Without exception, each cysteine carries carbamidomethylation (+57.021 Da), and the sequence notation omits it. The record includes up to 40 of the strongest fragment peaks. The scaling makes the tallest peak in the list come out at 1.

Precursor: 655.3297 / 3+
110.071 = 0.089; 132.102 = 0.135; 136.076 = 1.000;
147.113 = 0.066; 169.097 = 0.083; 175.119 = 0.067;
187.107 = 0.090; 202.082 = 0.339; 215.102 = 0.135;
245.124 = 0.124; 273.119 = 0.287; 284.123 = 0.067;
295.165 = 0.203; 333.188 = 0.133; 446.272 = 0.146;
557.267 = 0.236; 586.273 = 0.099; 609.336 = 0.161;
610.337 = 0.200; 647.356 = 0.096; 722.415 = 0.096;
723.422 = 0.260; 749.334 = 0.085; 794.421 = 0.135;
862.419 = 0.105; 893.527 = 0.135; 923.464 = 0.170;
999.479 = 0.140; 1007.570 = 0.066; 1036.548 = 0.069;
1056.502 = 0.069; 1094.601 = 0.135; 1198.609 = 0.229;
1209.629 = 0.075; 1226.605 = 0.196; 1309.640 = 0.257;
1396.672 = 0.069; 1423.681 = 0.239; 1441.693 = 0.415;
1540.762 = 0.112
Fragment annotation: y_1 +L (132.102), y_2 +Y (295.165), b_5 (586.273), b_6 +Y (749.334), b_7 +L (862.419), b_8 +H (999.479), b_9 +G (1056.502), b_10(2+) +G (557.267), b_11 +I (1226.605), b_13 +TN (1441.693), b_14 +V (1540.762), y_11-17 (1198.609), b_12-18 (1309.640), b_13-18 (1423.681), imm(H) (110.071), imm(Y) (136.076)
Candidate: [Gln->pyro-Glu]-QLSHHYLHGGITNVEYL (confidence 0.99)
Modifications: cyclisation to pyroglutamate on the N-terminus
Formula: C90H130N24O26
Monoisotopic mass: 1962.9588 Da
Precursor mass error: +4.3 ppm
Explained intensity: 53%
Bonds covered: 11 of 16
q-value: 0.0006
Source protein: SFRICE_013152 (SFRICE_013152, A0A2H1WT94)
Position in protein: 234-250
Observed mass: 1962.967 Da

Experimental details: Species in the dataset: Spodoptera frugiperda and Trichoplusia ni. The enzyme used for digestion was trypsin. The peak lists were processed by MaxQuant, which moves fragments of known charge to their 1+ m/z.